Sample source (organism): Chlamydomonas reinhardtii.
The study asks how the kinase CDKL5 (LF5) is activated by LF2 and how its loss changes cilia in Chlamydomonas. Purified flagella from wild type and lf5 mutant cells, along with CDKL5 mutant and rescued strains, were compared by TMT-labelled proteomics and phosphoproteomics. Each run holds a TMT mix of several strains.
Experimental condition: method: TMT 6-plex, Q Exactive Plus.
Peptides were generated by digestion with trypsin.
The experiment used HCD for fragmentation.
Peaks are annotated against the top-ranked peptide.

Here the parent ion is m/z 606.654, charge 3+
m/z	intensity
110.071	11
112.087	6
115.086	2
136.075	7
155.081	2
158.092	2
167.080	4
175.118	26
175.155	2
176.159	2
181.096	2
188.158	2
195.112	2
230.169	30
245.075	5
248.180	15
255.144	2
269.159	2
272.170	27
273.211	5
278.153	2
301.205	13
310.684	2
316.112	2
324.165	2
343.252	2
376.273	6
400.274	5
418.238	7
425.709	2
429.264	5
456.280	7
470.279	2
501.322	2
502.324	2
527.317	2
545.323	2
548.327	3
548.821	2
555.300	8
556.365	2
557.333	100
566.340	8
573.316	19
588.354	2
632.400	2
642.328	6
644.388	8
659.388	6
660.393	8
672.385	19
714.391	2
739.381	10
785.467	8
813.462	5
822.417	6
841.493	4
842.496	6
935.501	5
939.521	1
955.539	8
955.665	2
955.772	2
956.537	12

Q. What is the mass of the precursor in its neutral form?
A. 1816.940 Da, i.e. (m/z − 1.00728) × 3.

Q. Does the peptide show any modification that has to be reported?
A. Yes. Mods: a TMT 6/10/11-plex tag on the N-terminus and phosphorylation on T8.

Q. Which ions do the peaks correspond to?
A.
230.169: whole tag
175.118: y1
672.385: b5
573.316: b4
301.205: b1
110.071: imm(H)
739.381: y7
785.467: b6
644.388: a5
555.300: y5
418.238: y4
822.417: b14²⁺
642.328: y6
112.087: imm(R-NH3)
429.264: b2
935.501: y9-H3PO4
273.211: a1
278.153: y5²⁺
158.092: y1-NH3
545.323: a4

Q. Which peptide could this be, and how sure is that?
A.
1. [TMT6plex]-AQGSVLLT[Phospho]PSHATAR (high, 99%)

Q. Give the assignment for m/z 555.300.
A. Identity of m/z 555.300: y5 - the last 5 residues (HATAR), charge 1+.

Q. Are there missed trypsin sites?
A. It has none.

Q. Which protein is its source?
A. Uncharacterized protein (CHLRE_03g174800v5, A0A2K3DXC2), residues 305 to 319.

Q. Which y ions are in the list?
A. y1, y4, y5, y6 and y7.